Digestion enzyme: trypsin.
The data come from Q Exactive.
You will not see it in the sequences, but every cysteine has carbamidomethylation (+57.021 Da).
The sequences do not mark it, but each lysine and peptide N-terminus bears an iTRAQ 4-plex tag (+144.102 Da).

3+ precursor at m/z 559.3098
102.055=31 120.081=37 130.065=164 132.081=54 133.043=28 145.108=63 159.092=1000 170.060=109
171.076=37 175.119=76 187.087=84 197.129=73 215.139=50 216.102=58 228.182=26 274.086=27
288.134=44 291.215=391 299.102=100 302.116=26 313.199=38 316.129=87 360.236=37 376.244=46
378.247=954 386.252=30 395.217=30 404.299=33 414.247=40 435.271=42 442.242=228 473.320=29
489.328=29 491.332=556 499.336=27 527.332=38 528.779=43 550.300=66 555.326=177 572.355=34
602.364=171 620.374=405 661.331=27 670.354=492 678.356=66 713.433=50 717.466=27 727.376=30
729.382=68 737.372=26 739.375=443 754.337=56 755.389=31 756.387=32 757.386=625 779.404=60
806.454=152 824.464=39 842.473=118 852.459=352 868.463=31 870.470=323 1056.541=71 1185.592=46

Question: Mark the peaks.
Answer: y1 = 291.215; y2 = 378.247; y3 = 491.332; y4 = 620.374; y5 = 806.454; b2 = 313.199; b3 = 442.242; b4 = 555.326; b5 = 670.354; b6 = 757.386; b7 = 870.470; b8 = 1056.541; b9 = 1185.592; y2-18 = 360.236; y3-18 = 473.320; y4-18 = 602.364; y5-17^2 = 395.217; b6-18 = 739.375; b7-18 = 852.459; a3 = 414.247; a4 = 527.332; a7 = 842.473; int WE-28 = 288.134; int WE = 316.129; imm E = 102.055; imm W = 159.092; tag ion = 145.108

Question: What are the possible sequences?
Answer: PAEIDSLWEISK (0.99)

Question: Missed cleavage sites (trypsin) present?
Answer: No.

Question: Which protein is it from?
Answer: NADH dehydrogenase [ubiquinone] flavoprotein 1, mitochondrial (Ndufv1, Q91YT0), residues 406 to 417.

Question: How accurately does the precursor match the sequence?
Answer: m/z (calc) = 559.3097; error = +0.2 ppm.